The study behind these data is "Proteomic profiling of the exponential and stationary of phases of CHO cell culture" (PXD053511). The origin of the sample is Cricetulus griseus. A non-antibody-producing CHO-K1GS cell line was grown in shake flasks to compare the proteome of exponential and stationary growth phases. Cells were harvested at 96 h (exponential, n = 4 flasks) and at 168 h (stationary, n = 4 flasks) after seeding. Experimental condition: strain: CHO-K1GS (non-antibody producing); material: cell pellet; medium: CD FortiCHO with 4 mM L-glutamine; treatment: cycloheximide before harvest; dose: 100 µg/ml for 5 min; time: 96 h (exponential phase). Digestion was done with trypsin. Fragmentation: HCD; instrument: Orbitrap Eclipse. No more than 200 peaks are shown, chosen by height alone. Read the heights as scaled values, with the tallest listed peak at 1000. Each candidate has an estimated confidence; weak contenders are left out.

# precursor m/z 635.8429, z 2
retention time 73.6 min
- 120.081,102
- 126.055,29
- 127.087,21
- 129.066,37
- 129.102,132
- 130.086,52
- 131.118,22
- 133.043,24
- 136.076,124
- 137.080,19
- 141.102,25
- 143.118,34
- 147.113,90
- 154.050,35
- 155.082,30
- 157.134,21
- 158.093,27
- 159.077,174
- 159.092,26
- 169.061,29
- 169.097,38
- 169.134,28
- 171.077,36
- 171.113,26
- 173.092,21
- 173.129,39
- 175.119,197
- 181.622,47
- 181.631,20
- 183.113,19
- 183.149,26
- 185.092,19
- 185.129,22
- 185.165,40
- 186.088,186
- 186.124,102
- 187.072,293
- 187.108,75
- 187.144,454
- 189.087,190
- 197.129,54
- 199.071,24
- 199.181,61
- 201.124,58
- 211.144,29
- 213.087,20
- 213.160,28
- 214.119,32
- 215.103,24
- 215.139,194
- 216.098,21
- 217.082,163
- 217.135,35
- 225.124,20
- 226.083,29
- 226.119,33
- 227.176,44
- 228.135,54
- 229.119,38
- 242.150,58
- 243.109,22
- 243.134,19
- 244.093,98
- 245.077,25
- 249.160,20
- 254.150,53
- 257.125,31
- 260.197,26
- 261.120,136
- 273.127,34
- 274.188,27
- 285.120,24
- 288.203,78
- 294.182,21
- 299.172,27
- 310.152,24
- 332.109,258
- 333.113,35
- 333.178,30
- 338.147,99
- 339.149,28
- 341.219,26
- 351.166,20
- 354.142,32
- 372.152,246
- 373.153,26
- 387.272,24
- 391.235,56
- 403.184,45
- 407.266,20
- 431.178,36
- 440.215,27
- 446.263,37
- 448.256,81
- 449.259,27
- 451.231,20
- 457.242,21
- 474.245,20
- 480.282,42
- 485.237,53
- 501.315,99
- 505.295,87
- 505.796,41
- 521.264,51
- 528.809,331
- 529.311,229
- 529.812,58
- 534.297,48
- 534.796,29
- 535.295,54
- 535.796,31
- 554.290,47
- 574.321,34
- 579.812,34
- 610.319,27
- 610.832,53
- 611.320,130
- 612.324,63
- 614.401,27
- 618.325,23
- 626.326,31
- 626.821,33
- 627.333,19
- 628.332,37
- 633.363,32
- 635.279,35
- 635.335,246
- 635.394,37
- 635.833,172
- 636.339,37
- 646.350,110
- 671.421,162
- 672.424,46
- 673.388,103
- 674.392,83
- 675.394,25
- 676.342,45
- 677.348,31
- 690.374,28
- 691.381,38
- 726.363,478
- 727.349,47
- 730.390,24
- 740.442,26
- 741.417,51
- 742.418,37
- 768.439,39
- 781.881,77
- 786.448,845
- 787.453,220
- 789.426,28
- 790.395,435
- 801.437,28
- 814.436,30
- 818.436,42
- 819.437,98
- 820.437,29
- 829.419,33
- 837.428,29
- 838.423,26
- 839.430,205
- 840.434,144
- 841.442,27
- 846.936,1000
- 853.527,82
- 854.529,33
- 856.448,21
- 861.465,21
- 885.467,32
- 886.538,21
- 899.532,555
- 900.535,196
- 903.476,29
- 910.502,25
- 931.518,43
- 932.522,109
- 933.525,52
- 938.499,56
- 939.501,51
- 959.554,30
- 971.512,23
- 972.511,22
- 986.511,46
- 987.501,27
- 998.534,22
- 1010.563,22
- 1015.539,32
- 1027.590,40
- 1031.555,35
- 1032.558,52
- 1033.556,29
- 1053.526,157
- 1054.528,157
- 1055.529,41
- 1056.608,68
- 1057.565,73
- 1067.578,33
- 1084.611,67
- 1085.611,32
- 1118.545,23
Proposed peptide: DAGQIS(fo)GLNVLR (confidence 0.90)
Mods: formylation on S6
Elemental formula: C53H91N17O19
Mass error: +2.8 ppm
Backbone bonds with an ion: 10 of 11
Stretches of unproven order: D1-A2
Peak labels: {"158.09": "y1-NH3", "159.08": "a2", "169.06": "b2-H2O", "175.12": "y1", "187.07": "b2", "216.10": "a3", "226.08": "b3-H2O", "244.09": "b3", "257.13": "internal AGQ", "288.20": "y2", "299.17": "internal GQI", "354.14": "b4-H2O", "372.15": "b4", "373.15": "b4 M+1", "387.27": "y3", "457.24": "a5", "485.24": "b5", "501.32": "y4", "505.30": "y9-H2O^2", "505.80": "y9-H2O^2 M+1", "534.30": "y10-NH3^2", "534.80": "y10-NH3^2 M+1", "614.40": "y5", "671.42": "y6", "672.42": "y6 M+1", "768.44": "y7-H2O", "786.45": "y7", "787.45": "y7 M+1", "899.53": "y8", "900.54": "y8 M+1", "1010.56": "y9-NH3", "1027.59": "y9", "1067.58": "y10-NH3", "1084.61": "y10", "1085.61": "y10 M+1"}